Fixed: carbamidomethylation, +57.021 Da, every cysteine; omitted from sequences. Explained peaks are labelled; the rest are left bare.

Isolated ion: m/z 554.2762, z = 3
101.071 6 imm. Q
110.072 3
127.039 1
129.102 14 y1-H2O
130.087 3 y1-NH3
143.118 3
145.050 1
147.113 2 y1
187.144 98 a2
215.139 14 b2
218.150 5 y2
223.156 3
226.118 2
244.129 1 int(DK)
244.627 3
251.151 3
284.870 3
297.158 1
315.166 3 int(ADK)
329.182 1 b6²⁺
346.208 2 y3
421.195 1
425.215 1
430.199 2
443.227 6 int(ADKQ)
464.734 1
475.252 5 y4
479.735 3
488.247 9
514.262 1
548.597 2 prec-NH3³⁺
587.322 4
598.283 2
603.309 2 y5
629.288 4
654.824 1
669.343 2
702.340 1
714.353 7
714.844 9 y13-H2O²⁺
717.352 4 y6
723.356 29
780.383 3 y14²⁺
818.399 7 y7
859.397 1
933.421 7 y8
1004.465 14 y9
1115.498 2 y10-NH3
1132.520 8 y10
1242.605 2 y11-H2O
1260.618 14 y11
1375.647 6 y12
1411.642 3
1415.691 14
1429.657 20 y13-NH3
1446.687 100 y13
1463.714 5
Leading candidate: TIADKQADTNQEQAK
How sure: 99%
Modifications: none
Monoisotopic mass: 1659.8064 Da
Error: +0.2 ppm
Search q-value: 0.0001
Taxon: Escherichia coli
Measured neutral mass: 1659.807 Da
Residues the ladder does not order: none

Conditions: The sample derives from Escherichia coli. Conditions of this sample: strain: chi1488 (minicell-producing); material: minicells (cell poles); extract: anti-GFP pull-down of MS2-GFP-bound RNA, on-bead tryptic digest. Proteolysis was carried out with trypsin. Note that the instrument was Q Exactive Plus. Processing: isotope clusters collapsed and converted to charge 1; other peaks left as measured.